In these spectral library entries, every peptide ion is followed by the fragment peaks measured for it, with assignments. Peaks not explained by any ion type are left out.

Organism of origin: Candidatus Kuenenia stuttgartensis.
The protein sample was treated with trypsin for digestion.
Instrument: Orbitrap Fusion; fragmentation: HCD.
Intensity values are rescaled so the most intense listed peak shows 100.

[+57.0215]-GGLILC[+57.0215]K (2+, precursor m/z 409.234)
129.103 / 10 <y(1)-H2O>
130.087 / 8 <y(1)-NH3>
133.044 / 11 <immonium C(cam)>
143.119 / 11 <internal GL-CO>
144.078 / 37 <a(2)>
147.114 / 17 <y(1)>
171.114 / 3 <internal GL>
172.073 / 70 <b(2)>
199.182 / 14 <internal LI-CO>
227.177 / 14 <internal LI>
246.128 / 6 <internal LC[+57.0215]-CO>
257.162 / 4 <a(3)>
267.161 / 3 <y(4)^2+>
274.124 / 21 <internal LC[+57.0215]>
284.198 / 8 <internal GLI>
285.157 / 17 <b(3)>
289.134 / 13 <y(2)-H2O>
290.118 / 9 <y(2)-NH3>
307.145 / 100 <y(2)>
340.261 / 3 <internal LIL>
387.208 / 9 <internal ILC[+57.0215]>
397.283 / 1 <internal GLIL>
398.242 / 3 <b(4)>
420.230 / 76 <y(3)>
533.314 / 57 <y(4)>
646.399 / 13 <y(5)>
703.421 / 9 <y(6)>
Reliability: 0.90

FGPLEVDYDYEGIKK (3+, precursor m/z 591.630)
120.082 / 100 <immonium F>
127.087 / 10 <internal GP-CO>
129.103 / 33 <y(1)-H2O>
130.087 / 5 <y(1)-NH3>
136.077 / 60 <immonium Y>
147.114 / 9 <y(1)>
155.082 / 16 <internal GP>
177.103 / 17 <a(2)>
183.150 / 33 <internal PL-CO>
205.098 / 15 <b(2)>
211.145 / 24 <internal PL>
215.104 / 4 <internal VD>
215.140 / 6 <internal LE-CO>
243.135 / 12 <internal LE>
251.104 / 10 <internal DY-CO>
268.167 / 8 <internal GPL>
275.209 / 18 <y(2)>
279.099 / 9 <internal DY>
293.115 / 4 <internal YE>
302.152 / 6 <b(3)>
340.189 / 22 <internal PLE>
369.215 / 14 <y(6)^2+>
394.127 / 5 <internal DYD>
397.210 / 10 <internal GPLE>
439.257 / 10 <internal PLEV>
445.316 / 31 <y(4)>
508.261 / 11 <y(8)^2+>
523.603 / 16 <y(13)^3+>
544.280 / 6 <b(5)>
554.285 / 21 <internal PLEVD>
556.349 / 6 <y(5)-H2O>
565.775 / 8 <y(9)^2+>
574.359 / 23 <y(5)>
615.309 / 11 <y(10)^2+>
670.826 / 13 <y(11)-H2O^2+>
679.831 / 15 <y(11)^2+>
717.349 / 4 <internal PLEVDY>
736.373 / 12 <y(12)^2+>
737.423 / 34 <y(6)>
758.377 / 6 <b(7)>
776.394 / 6 <y(13)-NH3^2+>
784.900 / 13 <y(13)^2+>
813.411 / 10 <y(14)^2+>
852.451 / 30 <y(7)>
1015.515 / 23 <y(8)>
1130.543 / 41 <y(9)>
1229.612 / 23 <y(10)>
1358.655 / 16 <y(11)>
1471.739 / 5 <y(12)>
Reliability: 0.99